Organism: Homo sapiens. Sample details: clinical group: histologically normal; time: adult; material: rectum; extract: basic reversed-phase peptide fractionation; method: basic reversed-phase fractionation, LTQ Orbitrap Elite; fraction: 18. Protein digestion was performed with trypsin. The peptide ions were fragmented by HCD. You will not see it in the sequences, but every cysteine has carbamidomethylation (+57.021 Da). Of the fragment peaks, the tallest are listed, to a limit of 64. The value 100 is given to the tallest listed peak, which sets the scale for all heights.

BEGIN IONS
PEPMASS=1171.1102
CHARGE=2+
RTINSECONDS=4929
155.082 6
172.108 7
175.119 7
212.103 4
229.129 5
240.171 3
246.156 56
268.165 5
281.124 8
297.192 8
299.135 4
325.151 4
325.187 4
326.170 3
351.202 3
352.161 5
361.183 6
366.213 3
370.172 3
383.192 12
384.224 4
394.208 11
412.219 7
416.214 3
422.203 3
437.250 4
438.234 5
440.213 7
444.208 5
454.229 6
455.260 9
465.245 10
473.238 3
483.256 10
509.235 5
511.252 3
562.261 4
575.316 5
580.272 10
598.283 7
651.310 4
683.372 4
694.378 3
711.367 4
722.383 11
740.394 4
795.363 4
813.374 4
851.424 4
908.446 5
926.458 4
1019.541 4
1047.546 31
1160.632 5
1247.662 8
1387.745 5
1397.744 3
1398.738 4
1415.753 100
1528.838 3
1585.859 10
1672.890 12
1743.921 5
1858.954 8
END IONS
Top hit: ASGPGLN[+0.9840]ASGIPASLPVEFTIDAR
Conf.: 99%
Modifications: deamidation on N7; Calculated monoisotopic mass: 2340.1961 Da; Mass error: +4.1 ppm; Matched intensity: 77%; Cleavages seen: 16 of 23; Protein: Filamin-C (FLNC, Q14315); Protein's organism: Homo sapiens; Order taken from the database: A1-G5, P12-A13, P16-V17, T20-I21
Peak identities:
y1: 175.119
y2: 246.156
y3: 361.183
y5: 575.316
y6: 722.383
y7: 851.424
y9: 1047.546
y10: 1160.632
y11: 1247.662
y13: 1415.753
y14: 1528.838
y15: 1585.859
y16: 1672.890
y17: 1743.921
y18: 1858.954
b5: 370.172
b6: 483.256
b7: 598.283
b10: 813.374
b11: 926.458
y2-NH3: 229.129
y13-H2O: 1397.744
y13-NH3: 1398.738
b5-H2O: 352.161
b6-H2O: 465.245
b7-H2O: 580.272
b8-H2O: 651.310
b10-H2O: 795.363
b11-H2O: 908.446
a6: 455.260
int. GP: 155.082
int. GPG: 212.103
int. PGL: 268.165
int. SGPG: 299.135
int. GPGL: 325.187
int. PVE: 326.170
int. PGLN[+0.9840]: 383.192
int. PGLN[+0.9840]A: 454.229
int. PVEF: 473.238